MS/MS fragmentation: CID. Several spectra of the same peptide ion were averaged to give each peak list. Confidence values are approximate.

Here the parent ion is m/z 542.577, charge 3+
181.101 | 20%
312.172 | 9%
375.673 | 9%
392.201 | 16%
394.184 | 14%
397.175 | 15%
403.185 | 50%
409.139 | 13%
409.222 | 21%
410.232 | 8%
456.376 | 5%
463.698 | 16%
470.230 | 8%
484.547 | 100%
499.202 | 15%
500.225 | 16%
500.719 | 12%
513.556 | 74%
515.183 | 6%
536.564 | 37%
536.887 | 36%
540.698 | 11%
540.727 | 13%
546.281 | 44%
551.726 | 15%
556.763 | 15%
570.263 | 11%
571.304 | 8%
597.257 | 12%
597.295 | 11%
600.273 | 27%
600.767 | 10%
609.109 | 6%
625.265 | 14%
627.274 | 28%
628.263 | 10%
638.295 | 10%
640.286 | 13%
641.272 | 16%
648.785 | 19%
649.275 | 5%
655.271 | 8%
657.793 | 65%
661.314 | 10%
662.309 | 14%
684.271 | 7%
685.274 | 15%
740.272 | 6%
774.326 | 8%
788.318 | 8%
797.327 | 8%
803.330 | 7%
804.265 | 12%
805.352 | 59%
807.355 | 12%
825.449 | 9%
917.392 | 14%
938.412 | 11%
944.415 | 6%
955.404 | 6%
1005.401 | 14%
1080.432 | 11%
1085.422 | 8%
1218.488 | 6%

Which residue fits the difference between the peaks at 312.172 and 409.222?
Difference 97.050, in line with proline (P) (residue mass 97.053).

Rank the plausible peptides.
1. SSHDSLGHGSDHPHR - 0.99

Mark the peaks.
| m/z | ion |
|---|---|
| 312.172 | y2 |
| 409.222 | y3 |
| 546.281 | y4 |
| 661.314 | y5 |
| 805.352 | y7 |
| 403.185 | y7 2+ |
| 500.225 | y9 2+ |
| 556.763 | y10 2+ |
| 600.273 | y11 2+ |
| 484.547 | y13 3+ |
| 513.556 | y14 3+ |
| 627.274 | b6 |
| 684.271 | b7 |
| 1080.432 | b11 |
| 540.727 | b11 2+ |
| 657.793 | b13 2+ |
| 392.201 | y3-NH3 |
| 788.318 | y7-NH3 |
| 394.184 | y7-H2O 2+ |
| 649.275 | y12-NH3 2+ |
| 409.139 | b4-H2O |
| 803.330 | b8-H2O |
| 648.785 | b13-H2O 2+ |
| 536.564 | precursor-H2O 3+ |
| 536.887 | precursor-NH3 3+ |
| 410.232 | y3 M+1 |
| 500.719 | y9 2+ M+1 |
| 600.767 | y11 2+ M+1 |